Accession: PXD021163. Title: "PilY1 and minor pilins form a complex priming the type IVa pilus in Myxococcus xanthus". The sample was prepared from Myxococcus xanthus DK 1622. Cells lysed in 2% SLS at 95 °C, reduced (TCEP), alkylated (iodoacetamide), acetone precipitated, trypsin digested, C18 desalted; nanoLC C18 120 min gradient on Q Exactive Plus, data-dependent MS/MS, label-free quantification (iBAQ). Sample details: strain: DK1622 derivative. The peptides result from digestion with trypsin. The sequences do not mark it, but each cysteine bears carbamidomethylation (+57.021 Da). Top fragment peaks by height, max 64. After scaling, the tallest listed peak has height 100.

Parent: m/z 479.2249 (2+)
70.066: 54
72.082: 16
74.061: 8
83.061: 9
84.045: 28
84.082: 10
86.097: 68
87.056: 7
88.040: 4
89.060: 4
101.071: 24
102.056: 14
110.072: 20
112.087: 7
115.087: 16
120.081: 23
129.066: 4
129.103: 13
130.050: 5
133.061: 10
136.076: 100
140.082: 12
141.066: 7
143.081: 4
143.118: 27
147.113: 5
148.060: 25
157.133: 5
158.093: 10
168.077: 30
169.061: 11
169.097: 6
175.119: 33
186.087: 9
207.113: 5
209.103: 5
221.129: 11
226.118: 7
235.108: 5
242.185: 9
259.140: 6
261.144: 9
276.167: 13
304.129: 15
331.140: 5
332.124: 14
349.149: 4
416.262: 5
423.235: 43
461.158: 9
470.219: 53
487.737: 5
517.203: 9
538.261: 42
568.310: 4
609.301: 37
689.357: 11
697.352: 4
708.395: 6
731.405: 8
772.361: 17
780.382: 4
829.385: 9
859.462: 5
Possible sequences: {"QGYADFTR": 0.99}
Modifications: none
Precursor mass error: +0.1 ppm
Share of listed intensity explained: 54%
Protein's organism: Myxococcus xanthus
Precursor neutral mass: 956.435 Da
Assignments: y1 (175.119), y2 (276.167), y3 (423.235), y4 (538.261), y5 (609.301), y6 (772.361), y7 (829.385), b2 (186.087), b3 (349.149), y2-NH3 (259.140), b2-H2O (168.077), b2-NH3 (169.061), b3-H2O (331.140), b3-NH3 (332.124), b5-H2O (517.203), a1 (101.071), a2 (158.093), prec-H2O++ (470.219), internal YA-CO (207.113), internal YA (235.108), immonium T (74.061), immonium Q-NH3 (84.045), immonium D (88.040), immonium R-NH3 (112.087), immonium F (120.081), immonium Y (136.076)